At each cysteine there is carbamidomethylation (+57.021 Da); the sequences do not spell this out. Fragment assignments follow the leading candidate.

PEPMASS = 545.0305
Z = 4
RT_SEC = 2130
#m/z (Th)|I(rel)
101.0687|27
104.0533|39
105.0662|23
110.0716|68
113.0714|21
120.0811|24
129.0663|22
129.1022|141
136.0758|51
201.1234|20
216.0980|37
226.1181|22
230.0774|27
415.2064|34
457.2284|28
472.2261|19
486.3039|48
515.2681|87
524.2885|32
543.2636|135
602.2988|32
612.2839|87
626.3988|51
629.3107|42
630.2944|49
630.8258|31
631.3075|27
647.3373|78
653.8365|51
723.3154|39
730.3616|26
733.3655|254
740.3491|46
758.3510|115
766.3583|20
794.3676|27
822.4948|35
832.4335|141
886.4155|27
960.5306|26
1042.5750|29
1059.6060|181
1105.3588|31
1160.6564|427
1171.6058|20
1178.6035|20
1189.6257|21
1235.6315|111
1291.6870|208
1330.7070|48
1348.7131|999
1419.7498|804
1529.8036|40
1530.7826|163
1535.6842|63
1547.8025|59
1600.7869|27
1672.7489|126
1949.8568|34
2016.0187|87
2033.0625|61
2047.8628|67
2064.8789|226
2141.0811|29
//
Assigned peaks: immonium M (104.05); int GA (129.07); immonium Y (136.08); int SQ (216.10); b4 (415.21); b5 (472.23); a6 (515.27); b6 (543.26); b18+++ (602.30); b7-H2O (612.28); y5 (626.40); b7 (630.29); a8 (730.36); b8-H2O (740.35); b8 (758.35); y7-NH3 (822.49); b10 (886.42); y9-NH3 (1042.58); y9 (1059.61); y10 (1160.66); y11 (1291.69); y12-H2O (1330.71); y12 (1348.71); y13 (1419.75); y14-H2O (1529.80); y14-NH3 (1530.78); y14 (1547.80); y19-NH3 (2016.02); y19 (2033.06)
Candidate sequences: {"GSNRGASQAGMTGYGRPRQII": "99%"}
Calculated mass: 2176.0920 Da
Matched intensity: 67%
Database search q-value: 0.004
Protein match: Transgelin (Tagln, P37804)
Neutral mass: 2176.093 Da
Residues the ladder does not order: G1-S2, N3-R4, G13-R16, P17-R18, Q19-I21

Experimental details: The sample analysed here came from Mus musculus. FACS-sorted cells or tissue homogenised in 6 M guanidine HCl, 80% acetonitrile precipitation, HLB µElution SPE, reduction and alkylation; nano-flow LC-MS/MS on Q Exactive Plus, data-dependent acquisition, PEAKS identification. These peptides were analyzed without prior protease digestion.